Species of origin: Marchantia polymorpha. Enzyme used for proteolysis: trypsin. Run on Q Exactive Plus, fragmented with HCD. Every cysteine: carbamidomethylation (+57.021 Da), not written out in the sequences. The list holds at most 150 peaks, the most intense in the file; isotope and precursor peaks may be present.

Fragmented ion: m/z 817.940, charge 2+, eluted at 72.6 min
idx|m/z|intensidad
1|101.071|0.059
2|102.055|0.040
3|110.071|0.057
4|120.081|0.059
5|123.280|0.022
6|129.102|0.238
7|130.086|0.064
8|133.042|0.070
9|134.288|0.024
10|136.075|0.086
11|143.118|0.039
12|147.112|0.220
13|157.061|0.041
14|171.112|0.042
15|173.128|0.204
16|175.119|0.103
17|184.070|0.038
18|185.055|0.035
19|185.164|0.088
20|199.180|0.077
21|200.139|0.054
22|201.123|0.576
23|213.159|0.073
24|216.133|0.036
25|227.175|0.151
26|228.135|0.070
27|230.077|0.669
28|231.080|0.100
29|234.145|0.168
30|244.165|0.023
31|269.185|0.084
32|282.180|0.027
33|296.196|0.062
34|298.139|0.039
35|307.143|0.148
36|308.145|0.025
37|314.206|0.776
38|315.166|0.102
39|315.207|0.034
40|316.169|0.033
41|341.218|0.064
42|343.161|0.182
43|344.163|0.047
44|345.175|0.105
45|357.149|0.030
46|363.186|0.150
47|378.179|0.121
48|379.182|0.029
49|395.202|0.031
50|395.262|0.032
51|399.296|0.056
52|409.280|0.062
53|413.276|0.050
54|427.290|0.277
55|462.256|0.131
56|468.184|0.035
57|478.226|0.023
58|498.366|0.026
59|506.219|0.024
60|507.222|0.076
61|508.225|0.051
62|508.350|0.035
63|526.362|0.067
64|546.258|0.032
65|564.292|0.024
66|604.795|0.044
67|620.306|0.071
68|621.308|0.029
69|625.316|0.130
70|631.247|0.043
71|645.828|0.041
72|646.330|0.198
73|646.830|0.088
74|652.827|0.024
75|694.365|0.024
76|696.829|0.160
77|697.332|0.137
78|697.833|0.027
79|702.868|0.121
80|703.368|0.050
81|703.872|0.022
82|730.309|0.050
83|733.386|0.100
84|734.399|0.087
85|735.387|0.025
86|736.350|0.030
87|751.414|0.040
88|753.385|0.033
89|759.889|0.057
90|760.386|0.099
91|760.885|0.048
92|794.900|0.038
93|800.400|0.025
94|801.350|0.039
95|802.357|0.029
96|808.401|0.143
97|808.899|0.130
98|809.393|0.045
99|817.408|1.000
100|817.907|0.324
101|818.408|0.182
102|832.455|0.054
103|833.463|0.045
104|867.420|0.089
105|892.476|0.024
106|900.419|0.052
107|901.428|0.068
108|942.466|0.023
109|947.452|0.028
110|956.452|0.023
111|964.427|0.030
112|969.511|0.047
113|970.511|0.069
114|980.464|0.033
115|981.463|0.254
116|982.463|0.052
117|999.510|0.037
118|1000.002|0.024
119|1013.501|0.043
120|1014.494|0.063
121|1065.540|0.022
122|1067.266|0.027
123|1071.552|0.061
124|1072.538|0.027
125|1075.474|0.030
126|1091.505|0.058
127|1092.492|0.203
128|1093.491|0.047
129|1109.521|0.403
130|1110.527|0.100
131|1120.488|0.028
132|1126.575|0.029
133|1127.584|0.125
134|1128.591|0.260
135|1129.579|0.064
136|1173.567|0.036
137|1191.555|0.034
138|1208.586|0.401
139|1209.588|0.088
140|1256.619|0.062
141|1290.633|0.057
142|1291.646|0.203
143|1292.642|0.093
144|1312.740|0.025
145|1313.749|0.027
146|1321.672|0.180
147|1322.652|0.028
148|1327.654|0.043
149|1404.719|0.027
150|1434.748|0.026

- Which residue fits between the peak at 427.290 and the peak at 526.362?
  Gap 99.072: valine (V), residue mass 99.068.

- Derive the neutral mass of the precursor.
  Result 1633.865 Da; calc: (m/z − 1.00728) × 2.

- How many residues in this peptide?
  Peptide length = 14 residues.

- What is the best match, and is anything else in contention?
  SLLLVQNNQYVESK
Probability: 0.99

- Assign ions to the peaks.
  147.11  y1
234.15  y2
363.19  y3
462.26  y4
625.32  y5
867.42  y7
981.46  y8
1109.52  y9
1208.59  y10
604.80  y10 2+
1321.67  y11
1434.75  y12
201.12  b2
314.21  b3
427.29  b4
526.36  b5
129.10  y1-H2O
130.09  y1-NH3
216.13  y2-H2O
345.18  y3-H2O
736.35  y6-NH3
964.43  y8-NH3
1091.51  y9-H2O
1092.49  y9-NH3
546.26  y9-H2O 2+
1191.56  y10-NH3
652.83  y11-NH3 2+
296.20  b3-H2O
409.28  b4-H2O
508.35  b5-H2O
173.13  a2
399.30  a4
498.37  a5
185.16  int(LV-CO)
199.18  int(LL-CO)
200.14  int(VQ-CO)
213.16  int(LV)
227.18  int(LL)
228.14  int(VQ)
341.22  int(LVQ)
357.15  int(QNN)
101.07  imm Q
102.06  imm E
136.08  imm Y
315.21  b3 iso1
982.46  y8 iso1
1093.49  y9-NH3 iso1
1110.53  y9 iso1
1209.59  y10 iso1

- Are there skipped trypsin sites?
  No missed cleavages.

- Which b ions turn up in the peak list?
  b2, b3, b4 and b5.